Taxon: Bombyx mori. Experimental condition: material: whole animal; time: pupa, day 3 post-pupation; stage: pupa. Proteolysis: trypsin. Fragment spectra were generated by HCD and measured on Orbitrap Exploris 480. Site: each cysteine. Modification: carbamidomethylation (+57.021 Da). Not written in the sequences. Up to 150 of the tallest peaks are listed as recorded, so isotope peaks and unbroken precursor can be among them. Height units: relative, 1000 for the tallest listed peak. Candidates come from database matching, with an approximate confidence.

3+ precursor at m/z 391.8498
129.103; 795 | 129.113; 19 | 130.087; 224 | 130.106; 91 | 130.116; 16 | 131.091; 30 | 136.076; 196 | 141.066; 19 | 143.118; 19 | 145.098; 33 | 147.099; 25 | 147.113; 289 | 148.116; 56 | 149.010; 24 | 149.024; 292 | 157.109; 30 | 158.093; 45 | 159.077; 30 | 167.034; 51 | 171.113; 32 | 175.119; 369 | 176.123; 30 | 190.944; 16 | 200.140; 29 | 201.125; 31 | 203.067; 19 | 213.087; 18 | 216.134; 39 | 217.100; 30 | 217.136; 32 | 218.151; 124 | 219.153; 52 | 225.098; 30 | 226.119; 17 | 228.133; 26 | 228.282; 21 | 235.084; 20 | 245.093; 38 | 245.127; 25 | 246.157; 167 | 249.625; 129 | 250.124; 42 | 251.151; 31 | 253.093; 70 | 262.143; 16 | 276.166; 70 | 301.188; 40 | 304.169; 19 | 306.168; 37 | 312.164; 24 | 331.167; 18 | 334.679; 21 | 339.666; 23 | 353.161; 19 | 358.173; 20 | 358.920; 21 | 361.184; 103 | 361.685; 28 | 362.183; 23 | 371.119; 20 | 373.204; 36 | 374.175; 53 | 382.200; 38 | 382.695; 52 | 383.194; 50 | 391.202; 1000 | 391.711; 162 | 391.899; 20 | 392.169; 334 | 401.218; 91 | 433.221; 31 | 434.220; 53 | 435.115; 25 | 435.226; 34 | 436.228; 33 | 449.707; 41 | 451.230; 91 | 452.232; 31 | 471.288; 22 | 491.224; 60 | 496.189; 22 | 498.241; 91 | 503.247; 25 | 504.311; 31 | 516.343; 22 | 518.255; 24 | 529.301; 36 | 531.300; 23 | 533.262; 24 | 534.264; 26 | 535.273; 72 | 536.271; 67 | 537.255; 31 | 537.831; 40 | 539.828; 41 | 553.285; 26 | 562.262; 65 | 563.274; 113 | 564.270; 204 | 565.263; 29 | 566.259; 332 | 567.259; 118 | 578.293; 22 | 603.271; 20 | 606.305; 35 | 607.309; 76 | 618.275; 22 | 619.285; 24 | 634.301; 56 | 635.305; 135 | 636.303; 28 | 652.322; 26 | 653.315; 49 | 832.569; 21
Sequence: KM[+15.9949]GDDLHDAR (prob. 99%)
Modifications: oxidation on M2 | Formula: C46H76N16O18S | Calculated mass: 1172.5244 Da | Backbone bonds with an ion: 6 of 9 | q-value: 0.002 | Protein: Paramyosin (100174848, B3VTP0) | Precursor neutral mass: 1172.528 Da
Annotated peaks:
- 129.113: Imm-R
- 157.109: y1-18
- 158.093: y1-17
- 175.119: y1
- 176.123: y1 M+1
- 246.157: y2
- 249.625: y4^2+
- 250.124: y4^2+ M+1
- 306.168: y5^2+
- 361.184: y3
- 449.707: y8^2+
- 498.241: y4